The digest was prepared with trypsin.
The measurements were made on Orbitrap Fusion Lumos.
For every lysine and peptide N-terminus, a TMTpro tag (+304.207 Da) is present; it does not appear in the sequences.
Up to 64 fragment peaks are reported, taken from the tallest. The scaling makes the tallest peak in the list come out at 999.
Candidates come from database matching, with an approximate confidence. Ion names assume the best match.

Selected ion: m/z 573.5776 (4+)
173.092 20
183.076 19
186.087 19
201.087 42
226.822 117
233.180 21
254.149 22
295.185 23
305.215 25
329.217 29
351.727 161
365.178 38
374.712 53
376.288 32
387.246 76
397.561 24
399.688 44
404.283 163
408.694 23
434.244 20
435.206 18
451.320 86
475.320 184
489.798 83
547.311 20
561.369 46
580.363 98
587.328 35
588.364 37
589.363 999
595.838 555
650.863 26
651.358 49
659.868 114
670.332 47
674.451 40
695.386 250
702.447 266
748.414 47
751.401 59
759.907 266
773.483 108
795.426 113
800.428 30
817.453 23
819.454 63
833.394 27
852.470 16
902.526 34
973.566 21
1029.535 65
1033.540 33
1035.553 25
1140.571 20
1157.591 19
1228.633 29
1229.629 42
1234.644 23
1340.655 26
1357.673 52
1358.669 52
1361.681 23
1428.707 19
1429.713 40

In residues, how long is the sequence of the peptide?
15 residues long.

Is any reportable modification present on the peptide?
No, there is none to report.

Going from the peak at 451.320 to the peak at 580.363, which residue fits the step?
A gap of 129.043 fits glutamate (E), residue mass 129.043.

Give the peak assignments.
y1 (451.320), y2 (580.363), y5^2 (489.798), y6^2 (547.311), y7^2 (595.838), y7^3 (397.561), y8^2 (659.868), y9^2 (695.386), y10^2 (759.907), y11^2 (795.426), b1 (404.283), b2 (475.320), b3 (589.363), b4 (702.447), b5 (773.483), b6 (902.526), b7 (973.566), y7-NH3^2 (587.328), y8-H2O^2 (650.863), y8-NH3^2 (651.358), y10-NH3^2 (751.401), a1 (376.288), a3 (561.369), a4 (674.451), int(AE-CO) (173.092), int(AE-H2O) (183.076), int(AN) (186.087), int(AE) (201.087), cleaved tag (305.215)

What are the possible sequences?
VANLAEAQPDREIEK - near certain